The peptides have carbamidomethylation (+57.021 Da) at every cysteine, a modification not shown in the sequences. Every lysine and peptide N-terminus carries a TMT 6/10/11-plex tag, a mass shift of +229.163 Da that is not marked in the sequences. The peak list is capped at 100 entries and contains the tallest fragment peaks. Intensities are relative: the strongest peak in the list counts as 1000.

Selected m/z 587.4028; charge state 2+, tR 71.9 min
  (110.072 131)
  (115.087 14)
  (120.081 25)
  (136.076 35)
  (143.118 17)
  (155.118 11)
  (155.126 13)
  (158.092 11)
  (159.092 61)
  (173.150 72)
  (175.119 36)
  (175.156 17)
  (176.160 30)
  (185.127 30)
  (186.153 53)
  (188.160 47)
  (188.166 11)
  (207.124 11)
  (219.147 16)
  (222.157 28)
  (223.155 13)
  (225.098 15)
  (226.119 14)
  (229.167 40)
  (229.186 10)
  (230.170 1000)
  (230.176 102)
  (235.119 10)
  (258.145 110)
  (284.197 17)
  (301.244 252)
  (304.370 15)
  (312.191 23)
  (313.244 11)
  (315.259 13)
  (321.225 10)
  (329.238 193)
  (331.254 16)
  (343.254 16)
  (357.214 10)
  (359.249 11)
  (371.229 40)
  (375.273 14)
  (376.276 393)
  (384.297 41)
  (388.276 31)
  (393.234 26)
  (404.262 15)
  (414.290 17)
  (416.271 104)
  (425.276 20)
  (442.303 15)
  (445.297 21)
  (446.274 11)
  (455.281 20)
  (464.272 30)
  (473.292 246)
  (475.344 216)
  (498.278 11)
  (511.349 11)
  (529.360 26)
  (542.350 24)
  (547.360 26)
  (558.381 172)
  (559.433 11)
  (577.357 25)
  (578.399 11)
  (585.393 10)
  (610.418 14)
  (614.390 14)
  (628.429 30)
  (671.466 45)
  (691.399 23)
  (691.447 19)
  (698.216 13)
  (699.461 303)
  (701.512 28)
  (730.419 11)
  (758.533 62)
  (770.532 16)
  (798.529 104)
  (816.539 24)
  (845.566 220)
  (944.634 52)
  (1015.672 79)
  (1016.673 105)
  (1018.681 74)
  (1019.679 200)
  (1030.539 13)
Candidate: VSGILVK
ID confidence: highly likely
Also possible: none
Modifications: only the fixed ones
Monoisotopic mass: 1172.7898 Da
Share of listed intensity explained: 61%
Backbone bonds with an ion: 5 of 6
Taxon: Homo sapiens
Precursor neutral mass: 1172.791 Da
Fragment assignments: cleaved tag (230.170) | int(SGI) (258.145) | int(GIL) (284.197) | a1 (301.244) | b1 (329.238) | y1-NH3 (359.249) | int(SGIL) (371.229) | y1 (376.276) | a2 (388.276) | b2 (416.271) | a3 (445.297) | b3-H2O (455.281) | b3 (473.292) | y2 (475.344) | precursor-H2O^2 (578.399) | a5 (671.466) | b5 (699.461) | y4 (701.512) | y5 (758.533) | a6 (770.532) | b6 (798.529) | y6 (845.566)

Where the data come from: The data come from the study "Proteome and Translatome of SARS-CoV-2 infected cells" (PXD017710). Sample source (organism): Homo sapiens. Recorded for this sample: run type: fraction series; material: cells; fraction: 7. Peptides were produced with trypsin as the protease. The mass spectrometer used was Q Exactive HF, with HCD as the fragmentation method.